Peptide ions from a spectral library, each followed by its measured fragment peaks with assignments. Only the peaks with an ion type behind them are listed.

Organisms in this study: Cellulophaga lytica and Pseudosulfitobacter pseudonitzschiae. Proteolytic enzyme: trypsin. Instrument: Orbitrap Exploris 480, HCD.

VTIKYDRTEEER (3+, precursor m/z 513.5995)
136.076 608 imm. Y
173.129 204 a2
175.119 103 y1
201.123 134 b2
304.160 152 y2
409.200 78 y9^3
410.201 98 y6^2
446.892 69 y10^3
480.576 412 y11^3
507.594 85 precursor-18^3
549.246 425 y8^2
613.294 999 y9^2
618.324 91 b10^2
669.837 790 y10^2
720.360 567 y11^2
How sure: 99%

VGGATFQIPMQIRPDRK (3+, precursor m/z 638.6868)
120.081 86 imm. F
129.102 300 a2
157.097 142 b2
214.119 285 b3
257.161 183 a4
285.156 106 b4
303.214 121 y2
368.194 106 b5-18
570.820 917 y9^2
627.359 704 y10^2
633.014 96 precursor-17^3
682.387 83 y11-18^2
682.880 173 y11-17^2
691.391 903 y11^2
764.926 989 y12^2
806.938 95 y13-17^2
815.449 999 y13^2
850.969 107 y14^2
879.481 281 y15^2
898.984 123 y16-18^2
907.992 782 y16^2
1123.605 96 y9-17
How sure: 99%

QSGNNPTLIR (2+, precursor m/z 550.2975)
101.071 106 a1
175.119 288 y1
188.104 69 a2
198.087 98 b2-18
216.099 55 b2
288.203 137 y2
300.198 55 y5^2
369.152 71 b4-18
370.138 54 b4-17
401.288 109 y3
484.178 112 b5-17
502.338 97 y4
541.291 999 precursor-18^2
599.388 933 y5
713.432 230 y6
827.479 67 y7
884.495 314 y8
971.528 181 y9
How sure: 99%